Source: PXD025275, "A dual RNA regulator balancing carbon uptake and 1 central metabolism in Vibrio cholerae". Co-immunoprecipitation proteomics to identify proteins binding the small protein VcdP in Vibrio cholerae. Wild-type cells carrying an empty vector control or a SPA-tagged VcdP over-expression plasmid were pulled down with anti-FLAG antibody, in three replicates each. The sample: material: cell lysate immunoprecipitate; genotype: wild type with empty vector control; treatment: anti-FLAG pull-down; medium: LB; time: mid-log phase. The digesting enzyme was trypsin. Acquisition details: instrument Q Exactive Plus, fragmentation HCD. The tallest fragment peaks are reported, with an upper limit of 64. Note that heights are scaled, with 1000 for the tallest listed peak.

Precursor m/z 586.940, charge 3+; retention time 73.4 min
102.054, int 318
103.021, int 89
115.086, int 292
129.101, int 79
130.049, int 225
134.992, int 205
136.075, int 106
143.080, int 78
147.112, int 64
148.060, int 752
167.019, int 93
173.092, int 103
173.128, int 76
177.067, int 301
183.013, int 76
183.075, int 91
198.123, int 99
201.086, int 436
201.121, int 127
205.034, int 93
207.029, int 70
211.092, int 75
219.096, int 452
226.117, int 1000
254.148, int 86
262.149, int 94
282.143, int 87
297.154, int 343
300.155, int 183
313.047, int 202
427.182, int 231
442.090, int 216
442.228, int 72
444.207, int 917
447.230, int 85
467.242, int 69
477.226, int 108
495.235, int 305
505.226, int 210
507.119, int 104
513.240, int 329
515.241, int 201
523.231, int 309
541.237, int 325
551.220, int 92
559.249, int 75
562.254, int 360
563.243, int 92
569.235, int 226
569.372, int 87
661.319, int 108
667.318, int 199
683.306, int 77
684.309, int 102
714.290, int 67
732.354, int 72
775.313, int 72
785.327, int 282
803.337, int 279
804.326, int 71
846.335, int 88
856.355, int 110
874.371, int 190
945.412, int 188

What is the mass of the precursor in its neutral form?
Multiplying (m/z − 1.00728) by 3 gives a neutral mass of 1757.798 Da.

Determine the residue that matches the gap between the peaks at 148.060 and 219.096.
The residue matching the gap of 71.036 is alanine (A), residue mass 71.037.

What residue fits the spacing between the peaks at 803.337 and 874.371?
Observed difference: 71.034. Matching residue: alanine (A). Residue mass: 71.037.

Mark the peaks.
102.054 → a1
115.086 → int(AA-CO)
130.049 → y1-H2O
143.080 → int(AA)
148.060 → y1
173.092 → a2
183.075 → b2-H2O
198.123 → int(PQ-CO)
201.086 → b2
219.096 → y2
226.117 → int(PQ)
282.143 → b3-H2O
297.154 → int(APQ)
300.155 → b3
427.182 → y4-NH3
444.207 → y4
515.241 → y5
714.290 → b7-H2O
785.327 → b8-H2O
803.337 → b8
874.371 → b9
945.412 → b10

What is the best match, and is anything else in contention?
EAVETSDAAAAEVAPQAE
Certainty: very high

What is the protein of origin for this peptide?
Polyribonucleotide nucleotidyltransferase (pnp, Q9KU76), residues 692 to 709.